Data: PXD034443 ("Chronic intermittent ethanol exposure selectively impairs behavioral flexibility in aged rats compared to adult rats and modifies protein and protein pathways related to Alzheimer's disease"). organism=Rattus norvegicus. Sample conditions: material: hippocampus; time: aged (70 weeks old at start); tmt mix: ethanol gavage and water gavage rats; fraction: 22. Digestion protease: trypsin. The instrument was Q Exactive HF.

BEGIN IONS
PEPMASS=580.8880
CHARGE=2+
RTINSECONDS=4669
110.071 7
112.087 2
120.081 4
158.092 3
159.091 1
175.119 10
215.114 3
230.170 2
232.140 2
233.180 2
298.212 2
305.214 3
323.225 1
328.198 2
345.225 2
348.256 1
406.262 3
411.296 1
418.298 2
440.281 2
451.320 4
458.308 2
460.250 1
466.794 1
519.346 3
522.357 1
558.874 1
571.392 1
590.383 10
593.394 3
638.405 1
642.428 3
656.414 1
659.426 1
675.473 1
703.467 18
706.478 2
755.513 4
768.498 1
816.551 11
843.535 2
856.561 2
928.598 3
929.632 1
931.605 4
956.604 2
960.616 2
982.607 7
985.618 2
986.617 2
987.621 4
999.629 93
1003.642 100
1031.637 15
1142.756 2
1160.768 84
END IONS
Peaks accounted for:
- y1+, 175.119
- y2+, 232.140
- y3+, 345.225
- y4+, 458.308
- y5+, 571.392
- y6+, 642.428
- y7+, 755.513
- b1+, 406.262
- b2+, 519.346
- b3+, 590.383
- b4+, 703.467
- b5+, 816.551
- b6+, 929.632
- y1-NH3+, 158.092
- y2-NH3+, 215.114
- y3-NH3+, 328.198
- a4+, 675.473
- parent+, 1160.768
- imm R-NH3, 112.087
- whole tag, 305.214
Peptide: [TMTpro]-TIALLIGR
Probability correct: 99%
Alternative assignments: none close
Mods: a TMTpro tag on the N-terminus
Calculated monoisotopic mass: 1159.7613 Da
Precursor error: +0.1 ppm
Matched intensity: 37%
Cleavages seen: 7 of 7
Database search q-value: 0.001
Species: Rattus norvegicus
Residues the ladder does not order: none